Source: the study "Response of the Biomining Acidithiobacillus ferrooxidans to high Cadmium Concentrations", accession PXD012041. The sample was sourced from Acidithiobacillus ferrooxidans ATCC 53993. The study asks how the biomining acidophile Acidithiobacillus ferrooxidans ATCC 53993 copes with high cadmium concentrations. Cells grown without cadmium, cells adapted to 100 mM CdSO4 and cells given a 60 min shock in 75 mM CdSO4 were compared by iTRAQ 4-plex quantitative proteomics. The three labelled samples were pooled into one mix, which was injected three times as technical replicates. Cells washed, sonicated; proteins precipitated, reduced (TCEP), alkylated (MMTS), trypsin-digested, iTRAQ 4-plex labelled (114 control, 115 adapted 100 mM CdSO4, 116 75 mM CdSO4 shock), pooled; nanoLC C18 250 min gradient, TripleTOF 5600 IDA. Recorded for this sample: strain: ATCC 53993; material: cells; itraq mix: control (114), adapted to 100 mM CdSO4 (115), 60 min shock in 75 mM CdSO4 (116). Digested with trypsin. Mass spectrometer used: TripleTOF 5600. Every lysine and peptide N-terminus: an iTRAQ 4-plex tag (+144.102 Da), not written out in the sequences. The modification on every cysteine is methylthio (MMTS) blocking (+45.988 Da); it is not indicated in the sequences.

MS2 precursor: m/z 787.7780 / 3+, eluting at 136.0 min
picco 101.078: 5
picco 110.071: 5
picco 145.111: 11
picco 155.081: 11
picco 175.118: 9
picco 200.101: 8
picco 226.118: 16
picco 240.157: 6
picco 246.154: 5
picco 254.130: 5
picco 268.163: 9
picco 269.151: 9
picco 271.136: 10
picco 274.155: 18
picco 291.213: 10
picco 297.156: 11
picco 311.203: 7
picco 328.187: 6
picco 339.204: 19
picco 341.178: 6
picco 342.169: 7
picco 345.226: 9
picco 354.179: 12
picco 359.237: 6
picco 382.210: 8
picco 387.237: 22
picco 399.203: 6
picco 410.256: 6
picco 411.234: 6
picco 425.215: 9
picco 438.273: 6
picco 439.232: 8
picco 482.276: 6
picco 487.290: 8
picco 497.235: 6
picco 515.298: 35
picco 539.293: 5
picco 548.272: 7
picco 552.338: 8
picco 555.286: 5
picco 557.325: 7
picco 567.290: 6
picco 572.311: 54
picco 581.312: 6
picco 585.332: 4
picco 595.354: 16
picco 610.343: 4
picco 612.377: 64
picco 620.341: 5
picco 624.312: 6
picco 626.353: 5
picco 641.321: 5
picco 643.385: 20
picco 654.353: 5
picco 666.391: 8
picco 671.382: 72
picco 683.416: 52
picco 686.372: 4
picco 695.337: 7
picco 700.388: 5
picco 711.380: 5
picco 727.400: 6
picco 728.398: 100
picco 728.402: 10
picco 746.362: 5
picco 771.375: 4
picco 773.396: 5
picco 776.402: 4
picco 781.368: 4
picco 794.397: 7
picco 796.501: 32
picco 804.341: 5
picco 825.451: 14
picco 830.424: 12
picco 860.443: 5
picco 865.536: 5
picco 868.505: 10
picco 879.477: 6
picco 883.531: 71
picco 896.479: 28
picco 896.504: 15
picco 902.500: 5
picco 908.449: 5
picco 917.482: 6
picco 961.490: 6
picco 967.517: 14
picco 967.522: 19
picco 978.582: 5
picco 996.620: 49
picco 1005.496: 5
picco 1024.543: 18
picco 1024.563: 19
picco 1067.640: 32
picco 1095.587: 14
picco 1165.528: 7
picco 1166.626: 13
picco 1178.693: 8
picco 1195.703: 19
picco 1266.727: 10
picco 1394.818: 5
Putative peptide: EIQGVGPAAGAAQALSLAPGIAVR (prob. 99%)
Formula: C101[13C]3H177N30[15N]O31
Mass error: -7.5 ppm
Explained intensity: 62%
Cleavages seen: 20 of 23
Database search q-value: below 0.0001
From protein: TonB-dependent receptor (DN052_10970, A0A2W1K2E9)
Organism: Acidithiobacillus ferrooxidans
Matched peaks:
175.118  y1
345.226  y3
612.377  y6
683.416  y7
796.501  y8
883.531  y9
996.620  y10
1067.640  y11
1195.703  y12
1394.818  y15
274.155  b1
387.237  b2
515.298  b3
572.311  b4
671.382  b5
728.402  b6
825.451  b7
896.504  b8
967.522  b9
1024.563  b10
1095.587  b11
1166.626  b12
595.354  y6-NH3
666.391  y7-NH3
865.536  y9-H2O
1178.693  y12-NH3
555.286  b4-NH3
654.353  b5-NH3
711.380  b6-NH3
879.477  b8-NH3
246.154  a1
359.237  a2
487.290  a3
643.385  a5
155.081  internal-GP
200.101  internal-AQ
226.118  internal-GPA
268.163  internal-PGI
297.156  internal-GPAA
339.204  internal-LAPG
438.273  internal-PGIAV